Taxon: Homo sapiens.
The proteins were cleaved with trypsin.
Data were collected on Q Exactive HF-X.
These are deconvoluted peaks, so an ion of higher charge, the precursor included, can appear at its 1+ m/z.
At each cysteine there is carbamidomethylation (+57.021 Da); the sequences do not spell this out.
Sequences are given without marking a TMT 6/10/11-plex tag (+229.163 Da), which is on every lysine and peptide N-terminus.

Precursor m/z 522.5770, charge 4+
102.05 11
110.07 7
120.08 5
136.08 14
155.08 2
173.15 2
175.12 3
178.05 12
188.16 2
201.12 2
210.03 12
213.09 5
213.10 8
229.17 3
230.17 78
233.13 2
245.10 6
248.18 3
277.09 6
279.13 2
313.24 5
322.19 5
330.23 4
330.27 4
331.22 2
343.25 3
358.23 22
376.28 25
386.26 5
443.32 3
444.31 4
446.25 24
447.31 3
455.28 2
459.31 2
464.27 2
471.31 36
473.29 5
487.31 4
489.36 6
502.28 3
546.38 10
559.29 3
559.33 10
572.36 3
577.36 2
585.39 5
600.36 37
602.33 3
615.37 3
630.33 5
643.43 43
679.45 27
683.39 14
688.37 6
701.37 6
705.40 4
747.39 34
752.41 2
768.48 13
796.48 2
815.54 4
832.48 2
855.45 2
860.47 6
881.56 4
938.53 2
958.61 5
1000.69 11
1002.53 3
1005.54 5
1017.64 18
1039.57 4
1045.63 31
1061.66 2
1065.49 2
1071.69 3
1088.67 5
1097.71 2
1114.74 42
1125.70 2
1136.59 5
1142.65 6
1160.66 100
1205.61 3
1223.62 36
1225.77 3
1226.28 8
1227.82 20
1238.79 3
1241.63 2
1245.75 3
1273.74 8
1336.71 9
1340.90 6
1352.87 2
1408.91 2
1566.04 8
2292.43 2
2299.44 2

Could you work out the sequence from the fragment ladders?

A neutral mass of 2086.279 Da follows from the precursor at m/z 522.5770 with charge 4+.

From the C-terminus, the y series, with water plus one proton (19.018) as its origin:
y1 376.28: +357.26 = K(+229.16)
y2 489.36: +113.08 = L/I
y3 546.38: +57.02 = G
y4 643.43: +97.05 = P
y5 1000.69: +357.26 = K(+229.16)
y6 1114.74: +114.05 = N
y7 1227.82: +113.08 = L/I
y8 1340.90: +113.08 = L/I
From: last y ion; to: whole peptide (MH+); difference: 746.39 = a stretch of undetermined residues

b ladder, read from the N-terminal end, beginning with a proton (1.007):
b1 358.23: +357.22 = Q with the terminal +229.16
b2 471.31: +113.08 = L/I
b3 600.36: +129.05 = E
b4 747.39: +147.03 = M(+15.99)
b5 860.47: +113.08 = L/I

The matched sequence, QLEM[+15.9949]ILNKPGLK, has a theoretical mass of 2086.279 Da. The steps do not tell L from I, so the letters chosen there are not shown by the ladders.

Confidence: 99%
Assignments:
m/z 376.28: y(1)+ +K
m/z 489.36: y(2)+ +L
m/z 546.38: y(3)+ +G
m/z 643.43: y(4)+ +P
m/z 1000.69: y(5)+ +K
m/z 1114.74: y(6)+ +N
m/z 1227.82: y(7)+ +L
m/z 1340.90: y(8)+ +I
m/z 577.36: y(11)+++ +LEM[+15.9949]
m/z 358.23: b(1)+ +Q
m/z 471.31: b(2)+ +L
m/z 600.36: b(3)+ +E
m/z 747.39: b(4)+ +M[+15.9949]
m/z 860.47: b(5)+ +I
m/z 1097.71: y(6)-NH3+
m/z 683.39: b(4)-CH4SO+
m/z 796.48: b(5)-CH4SO+
m/z 330.23: a(1)+
m/z 443.32: a(2)+
m/z 572.36: a(3)+
m/z 832.48: a(5)+
m/z 585.39: internal-LNK
m/z 102.05: imm. E
m/z 230.17: intact tag